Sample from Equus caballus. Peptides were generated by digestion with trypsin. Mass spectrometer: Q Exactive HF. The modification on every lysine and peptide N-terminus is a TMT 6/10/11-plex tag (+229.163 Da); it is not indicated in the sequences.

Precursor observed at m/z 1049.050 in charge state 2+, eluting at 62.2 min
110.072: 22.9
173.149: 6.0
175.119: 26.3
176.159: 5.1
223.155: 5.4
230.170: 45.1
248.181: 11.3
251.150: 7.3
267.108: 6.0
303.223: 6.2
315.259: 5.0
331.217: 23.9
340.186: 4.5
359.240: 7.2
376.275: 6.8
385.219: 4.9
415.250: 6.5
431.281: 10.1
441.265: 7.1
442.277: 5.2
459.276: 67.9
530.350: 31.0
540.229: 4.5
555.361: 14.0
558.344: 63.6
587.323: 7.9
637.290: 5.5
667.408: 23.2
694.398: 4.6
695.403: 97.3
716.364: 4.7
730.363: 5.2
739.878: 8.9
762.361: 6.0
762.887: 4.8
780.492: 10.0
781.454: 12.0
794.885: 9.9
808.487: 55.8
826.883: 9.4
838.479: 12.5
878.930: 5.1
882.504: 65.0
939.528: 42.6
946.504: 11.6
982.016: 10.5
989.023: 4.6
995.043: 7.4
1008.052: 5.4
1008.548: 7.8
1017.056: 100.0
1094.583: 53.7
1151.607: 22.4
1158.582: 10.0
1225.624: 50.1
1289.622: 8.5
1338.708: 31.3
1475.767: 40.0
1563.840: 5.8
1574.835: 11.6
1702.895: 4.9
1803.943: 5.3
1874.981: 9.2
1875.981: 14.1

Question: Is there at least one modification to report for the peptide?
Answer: Yes, record oxidation on M13.

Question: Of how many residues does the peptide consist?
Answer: A total of 16 residues.

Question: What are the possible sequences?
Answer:
- TQVHIMPDTPEIM[+15.9949]LAR 99%

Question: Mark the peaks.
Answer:
110.072  H immonium
175.119  y1
223.155  int. HI-CO
230.170  intact tag
251.150  int. HI
303.223  a1
331.217  b1
340.186  int. PEI
359.240  y3
431.281  a2
441.265  b2-H2O
442.277  y4-CH4SO
459.276  b2
530.350  a3
540.229  int. PDTPE
555.361  y5-CH4SO
558.344  b3
667.408  a4
695.403  b4
739.878  b11++
780.492  a5
781.454  y7-CH4SO
808.487  b5
882.504  y8-CH4SO
939.528  b6
946.504  y8
1017.056  precursor-CH4SO++
1094.583  y10-CH4SO
1151.607  b8
1158.582  y10
1225.624  y11-CH4SO
1289.622  y11
1338.708  y12-CH4SO
1475.767  y13-CH4SO
1574.835  y14-CH4SO
1702.895  y15-CH4SO